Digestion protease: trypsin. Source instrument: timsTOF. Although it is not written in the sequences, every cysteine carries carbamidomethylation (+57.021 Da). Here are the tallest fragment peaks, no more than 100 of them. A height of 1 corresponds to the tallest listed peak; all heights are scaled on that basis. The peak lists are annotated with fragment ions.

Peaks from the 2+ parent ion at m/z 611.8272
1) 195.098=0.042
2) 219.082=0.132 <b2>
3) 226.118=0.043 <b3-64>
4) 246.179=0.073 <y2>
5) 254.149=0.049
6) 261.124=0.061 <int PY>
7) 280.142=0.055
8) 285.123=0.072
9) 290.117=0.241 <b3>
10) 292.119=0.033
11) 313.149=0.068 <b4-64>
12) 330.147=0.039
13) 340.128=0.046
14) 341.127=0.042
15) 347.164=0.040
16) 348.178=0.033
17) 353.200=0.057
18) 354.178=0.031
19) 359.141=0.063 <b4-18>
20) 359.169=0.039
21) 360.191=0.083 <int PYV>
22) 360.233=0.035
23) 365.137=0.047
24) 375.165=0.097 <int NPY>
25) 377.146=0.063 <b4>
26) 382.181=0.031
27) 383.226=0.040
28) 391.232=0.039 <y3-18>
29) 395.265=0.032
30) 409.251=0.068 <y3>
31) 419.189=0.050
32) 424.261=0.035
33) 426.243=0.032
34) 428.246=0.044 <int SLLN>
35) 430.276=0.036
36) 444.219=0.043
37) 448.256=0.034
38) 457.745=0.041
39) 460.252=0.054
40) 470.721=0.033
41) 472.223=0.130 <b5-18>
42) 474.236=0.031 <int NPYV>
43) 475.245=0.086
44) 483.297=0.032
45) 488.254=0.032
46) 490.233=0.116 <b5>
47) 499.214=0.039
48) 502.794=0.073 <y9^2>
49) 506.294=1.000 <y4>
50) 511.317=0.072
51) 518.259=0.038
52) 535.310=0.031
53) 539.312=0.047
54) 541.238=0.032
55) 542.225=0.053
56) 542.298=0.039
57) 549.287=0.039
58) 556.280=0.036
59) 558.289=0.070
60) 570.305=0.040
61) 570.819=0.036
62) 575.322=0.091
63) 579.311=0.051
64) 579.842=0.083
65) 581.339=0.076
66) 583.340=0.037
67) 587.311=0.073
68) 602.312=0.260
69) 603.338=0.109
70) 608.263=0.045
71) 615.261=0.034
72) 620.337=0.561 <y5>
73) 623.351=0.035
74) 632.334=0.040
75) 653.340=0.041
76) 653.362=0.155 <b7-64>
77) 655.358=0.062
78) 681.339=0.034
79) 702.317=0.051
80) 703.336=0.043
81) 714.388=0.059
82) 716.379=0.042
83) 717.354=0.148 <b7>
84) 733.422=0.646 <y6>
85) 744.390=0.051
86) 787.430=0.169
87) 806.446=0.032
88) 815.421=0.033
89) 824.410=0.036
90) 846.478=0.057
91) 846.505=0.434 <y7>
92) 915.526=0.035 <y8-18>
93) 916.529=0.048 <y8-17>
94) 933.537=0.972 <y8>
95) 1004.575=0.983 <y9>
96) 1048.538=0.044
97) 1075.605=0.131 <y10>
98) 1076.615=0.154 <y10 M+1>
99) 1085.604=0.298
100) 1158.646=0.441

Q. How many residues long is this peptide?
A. The peptide has 11 residues.

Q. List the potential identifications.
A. M[Oxidation]AASLLNPYVK
Confidence: 0.99

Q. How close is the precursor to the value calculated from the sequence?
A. Error -2.4 ppm vs. calculated m/z 611.8286.

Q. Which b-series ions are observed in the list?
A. b2, b3, b4, b5 and b7.